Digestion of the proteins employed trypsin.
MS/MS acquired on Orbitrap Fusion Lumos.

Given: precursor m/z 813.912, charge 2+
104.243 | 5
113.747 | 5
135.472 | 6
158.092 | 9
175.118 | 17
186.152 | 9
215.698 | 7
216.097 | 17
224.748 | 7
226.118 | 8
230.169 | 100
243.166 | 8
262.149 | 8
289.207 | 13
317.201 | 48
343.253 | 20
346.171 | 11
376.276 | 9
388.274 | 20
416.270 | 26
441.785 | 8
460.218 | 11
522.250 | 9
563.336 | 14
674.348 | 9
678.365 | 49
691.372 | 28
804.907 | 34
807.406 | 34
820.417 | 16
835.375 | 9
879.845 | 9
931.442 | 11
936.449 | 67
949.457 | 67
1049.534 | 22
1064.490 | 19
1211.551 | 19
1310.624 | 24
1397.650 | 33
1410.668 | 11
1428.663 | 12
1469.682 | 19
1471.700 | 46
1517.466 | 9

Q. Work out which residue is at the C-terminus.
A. R, arginine.

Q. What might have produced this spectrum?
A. (tmt)-SVFDEELTNTSR (confidence 99%)

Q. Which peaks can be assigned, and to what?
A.
y1-NH3	158.092
y1	175.118
int. TN	216.097
tag ion	230.169
y2	262.149
a1	289.207
b1	317.201
y3-NH3	346.171
a2	388.274
b2	416.270
y4-NH3	460.218
b3	563.336
y6-NH3	674.348
b4	678.365
y6	691.372
prec-H2O++	804.907
b5	807.406
y7	820.417
y8-H2O	931.442
b6	936.449
y8	949.457
b7	1049.534
y9	1064.490
y10	1211.551
y11	1310.624

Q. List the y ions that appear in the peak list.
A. y1, y2, y6, y7, y8, y9, y10 and y11.

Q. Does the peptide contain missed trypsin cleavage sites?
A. None were missed.

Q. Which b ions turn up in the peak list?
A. b1, b2, b3, b4, b5, b6 and b7.

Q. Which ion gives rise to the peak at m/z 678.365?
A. The peak at m/z 678.365 is assigned to b4, which represents the first 4 residues (SVFD), charge 1+.